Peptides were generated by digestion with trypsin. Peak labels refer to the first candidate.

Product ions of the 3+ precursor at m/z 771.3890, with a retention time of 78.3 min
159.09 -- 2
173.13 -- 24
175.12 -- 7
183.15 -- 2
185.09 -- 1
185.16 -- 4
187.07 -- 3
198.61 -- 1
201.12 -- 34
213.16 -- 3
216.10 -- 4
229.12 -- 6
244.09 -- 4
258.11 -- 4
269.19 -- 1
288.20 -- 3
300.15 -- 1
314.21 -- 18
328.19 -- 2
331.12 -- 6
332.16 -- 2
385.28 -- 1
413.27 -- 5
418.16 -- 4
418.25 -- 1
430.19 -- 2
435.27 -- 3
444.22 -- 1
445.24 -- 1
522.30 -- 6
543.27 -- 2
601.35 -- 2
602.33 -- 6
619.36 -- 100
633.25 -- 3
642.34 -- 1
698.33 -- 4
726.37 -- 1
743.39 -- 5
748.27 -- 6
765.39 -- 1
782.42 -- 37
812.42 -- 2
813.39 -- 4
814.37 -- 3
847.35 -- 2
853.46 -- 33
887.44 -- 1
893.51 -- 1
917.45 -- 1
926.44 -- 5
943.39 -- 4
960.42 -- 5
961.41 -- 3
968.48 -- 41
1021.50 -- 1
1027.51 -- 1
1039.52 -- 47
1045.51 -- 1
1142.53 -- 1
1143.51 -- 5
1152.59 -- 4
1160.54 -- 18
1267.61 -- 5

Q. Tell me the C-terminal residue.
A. R (arginine).

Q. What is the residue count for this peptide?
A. The peptide has 21 residues.

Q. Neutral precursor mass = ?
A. It is 2311.145 Da, since (m/z − 1.00728) × 3 gives that value.

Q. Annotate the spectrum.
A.
y1 +R 175.12
y2 +L 288.20
y3 +F 435.27
y4 +S 522.30
y5 +P 619.36
y6 +Y 782.42
y7 +A 853.46
y8 +D 968.48
y9 +A 1039.52
y10 +I 1152.59
y11 +D 1267.61
b2 +TV 201.12
b3 +L 314.21
b4 +V 413.27
b6 +DN 642.34
b7 +T 743.39
b9 +SS 917.45
b10 +Q 1045.51
b11 +D 1160.54
y3-17 418.25
y5-18 601.35
y5-17 602.33
y9-18 1021.50
b7-17 726.37
b8-18 812.42
b8-17 813.39
b10-18 1027.51
b11-18 1142.53
b11-17 1143.51
a2 173.13
a4 385.28
prec-18(3+) 765.39
internal PS 185.09
internal VL-28 185.16
internal AD 187.07
internal VL 213.16
internal NT 216.10
internal DI 229.12
internal QD 244.09
internal ADA 258.11
internal DIA 300.15
internal LVD 328.19
internal DNT 331.12
internal AYP 332.16
internal DNTS 418.16
internal VDNT 430.19
internal PSFL 445.24

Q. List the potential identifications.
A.
* TVLVDNTSSQDIADAYPSFLR (0.99)

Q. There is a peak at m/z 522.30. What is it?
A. Identity of m/z 522.30: y4 - the last 4 residues (SFLR), charge 1+.